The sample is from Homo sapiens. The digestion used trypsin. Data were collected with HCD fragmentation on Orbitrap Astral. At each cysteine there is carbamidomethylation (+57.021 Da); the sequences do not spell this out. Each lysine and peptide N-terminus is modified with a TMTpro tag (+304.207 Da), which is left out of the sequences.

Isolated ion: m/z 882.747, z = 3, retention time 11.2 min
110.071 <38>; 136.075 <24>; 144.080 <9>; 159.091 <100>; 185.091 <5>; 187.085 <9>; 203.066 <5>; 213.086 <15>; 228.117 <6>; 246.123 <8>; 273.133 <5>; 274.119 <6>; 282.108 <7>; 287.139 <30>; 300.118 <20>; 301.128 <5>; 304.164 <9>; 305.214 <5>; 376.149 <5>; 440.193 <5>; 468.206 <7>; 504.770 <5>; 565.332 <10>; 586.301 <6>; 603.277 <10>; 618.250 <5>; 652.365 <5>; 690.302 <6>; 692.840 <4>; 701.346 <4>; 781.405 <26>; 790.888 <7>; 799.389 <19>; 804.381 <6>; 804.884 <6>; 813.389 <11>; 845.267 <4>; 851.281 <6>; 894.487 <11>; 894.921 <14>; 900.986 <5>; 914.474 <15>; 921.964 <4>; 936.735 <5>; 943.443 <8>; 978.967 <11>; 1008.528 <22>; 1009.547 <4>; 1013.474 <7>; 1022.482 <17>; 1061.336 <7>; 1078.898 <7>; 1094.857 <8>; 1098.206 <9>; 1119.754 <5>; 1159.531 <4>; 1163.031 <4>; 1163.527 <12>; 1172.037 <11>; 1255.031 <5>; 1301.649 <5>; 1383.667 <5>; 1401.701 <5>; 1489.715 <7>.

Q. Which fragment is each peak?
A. {"W immonium": 159.091, "H immonium": 110.071, "b4": 781.405, "Y immonium": 136.075, "b6": 1008.528, "SPD internal": 300.118, "b15^2+": 1022.482, "PD internal": 213.086, "b12^2+": 894.921, "b18-17^2+": 1163.527, "b11^2+": 813.389, "b14^2+": 978.967, "b18^2+": 1172.037, "b5": 894.487, "y5": 603.277, "b2": 565.332, "y2": 304.164, "SW-28 internal": 246.123, "b13^2+": 943.443, "SPD-18 internal": 282.108, "b15-18^2+": 1013.474, "PASPD internal": 468.206, "SW internal": 274.119, "b11-17^2+": 804.884, "y6": 690.302, "b11-18^2+": 804.381, "b3": 652.365, "b9-18": 1383.667, "HY-28 internal": 273.133, "SP internal": 185.091, "whole tag": 305.214, "HY internal": 301.128, "DS internal": 203.066, "b18-18^2+": 1163.031}

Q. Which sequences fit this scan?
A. PYSELNYETSHYPASPDSWV
Estimated confidence: confident, 99%